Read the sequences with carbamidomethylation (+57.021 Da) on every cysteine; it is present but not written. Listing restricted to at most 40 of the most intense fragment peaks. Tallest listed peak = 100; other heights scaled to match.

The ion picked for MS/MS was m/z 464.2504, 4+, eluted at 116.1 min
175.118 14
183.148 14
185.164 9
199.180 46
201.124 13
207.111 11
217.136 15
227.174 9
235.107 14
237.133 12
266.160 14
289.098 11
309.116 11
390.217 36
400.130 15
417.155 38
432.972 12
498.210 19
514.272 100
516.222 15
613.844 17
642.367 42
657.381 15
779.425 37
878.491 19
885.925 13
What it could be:
#1 QCQVLSFIVHKPNQR [99%]
Theoretical neutral mass: 1852.9730 Da; Share of listed intensity explained: 72%; Cleavages seen: 8 of 14; Neutral mass: 1852.972 Da; Order taken from the database: Q1-C2, L5-I8, P12-Q14
Ion assignments: y1+ at 175.118, int(LS) at 201.124, int(SF-CO) at 207.111, int(SF) at 235.107, int(VH) at 237.133, int(HK) at 266.160, b2+ at 289.098, y6++ at 390.217, b3-NH3+ at 400.130, b3+ at 417.155, b4-H2O+ at 498.210, y4+ at 514.272, b4+ at 516.222, y5+ at 642.367, y6+ at 779.425, y7+ at 878.491

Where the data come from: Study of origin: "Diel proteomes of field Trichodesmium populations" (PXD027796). The sample: organism: Trichodesmium; material: colonies of mixed morphology; setting: open ocean surface, subtropical Atlantic; extract: SDS protein extract, tryptic digest. Protein cleavage by trypsin. The peptides were measured on Q Exactive HF.